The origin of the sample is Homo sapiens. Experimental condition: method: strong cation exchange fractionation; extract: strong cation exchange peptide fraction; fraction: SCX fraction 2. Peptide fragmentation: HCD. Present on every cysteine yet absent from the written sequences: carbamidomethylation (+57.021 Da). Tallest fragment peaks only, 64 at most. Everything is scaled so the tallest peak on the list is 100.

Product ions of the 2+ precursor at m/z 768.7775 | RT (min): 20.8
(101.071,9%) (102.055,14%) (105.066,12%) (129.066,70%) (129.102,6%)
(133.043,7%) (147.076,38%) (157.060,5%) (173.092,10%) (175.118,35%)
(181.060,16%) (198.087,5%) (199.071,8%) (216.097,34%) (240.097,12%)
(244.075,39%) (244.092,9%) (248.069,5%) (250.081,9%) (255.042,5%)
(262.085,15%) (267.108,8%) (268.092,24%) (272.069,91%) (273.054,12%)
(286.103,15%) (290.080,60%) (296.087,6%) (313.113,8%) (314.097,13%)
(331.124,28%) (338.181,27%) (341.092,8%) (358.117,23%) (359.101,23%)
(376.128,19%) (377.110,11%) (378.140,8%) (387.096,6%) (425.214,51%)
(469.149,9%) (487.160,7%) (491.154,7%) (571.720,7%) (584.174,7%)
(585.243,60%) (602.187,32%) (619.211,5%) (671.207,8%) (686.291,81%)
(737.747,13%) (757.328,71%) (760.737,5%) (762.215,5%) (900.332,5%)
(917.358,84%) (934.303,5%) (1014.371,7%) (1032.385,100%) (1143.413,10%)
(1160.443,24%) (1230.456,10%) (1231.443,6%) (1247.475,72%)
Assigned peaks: [(175.118, "y1 +R"), (338.181, "y2 +Y"), (425.214, "y3 +S"), (585.243, "y4 +C"), (686.291, "y5 +T"), (757.328, "y6 +A"), (917.358, "y7 +C"), (1032.385, "y8 +D"), (1160.443, "y9 +Q"), (1247.475, "y10 +S"), (290.080, "b2 +EC"), (377.110, "b3 +S"), (900.332, "y7-NH3"), (1014.371, "y8-H2O"), (1143.413, "y9-NH3"), (571.720, "y9-H2O 2+"), (1230.456, "y10-NH3"), (272.069, "b2-H2O"), (359.101, "b3-H2O"), (487.160, "b4-H2O"), (602.187, "b5-H2O"), (762.215, "b6-H2O"), (934.303, "b8-H2O"), (102.055, "a1"), (262.085, "a2"), (173.092, "internal AT"), (198.087, "internal SQ-H2O"), (216.097, "internal SQ"), (244.092, "internal QD"), (248.069, "internal CS"), (313.113, "internal SQD-H2O"), (331.124, "internal SQD"), (358.117, "internal CSQ-H2O"), (376.128, "internal CSQ"), (491.154, "internal CSQD"), (101.071, "immonium Q"), (133.043, "immonium C(cam)")]
Peptide candidates:
1) ECSQDCATCSYR - very strong
Chemical formula: C57H89N19O25S3 | Calculated mass: 1535.5439 Da | Mass error: -2.3 ppm | Bond coverage: 10 of 11 | Protein match: Proenkephalin-A (PENK, P01210) | Organism: Homo sapiens | Stretches of unproven order: E1-C2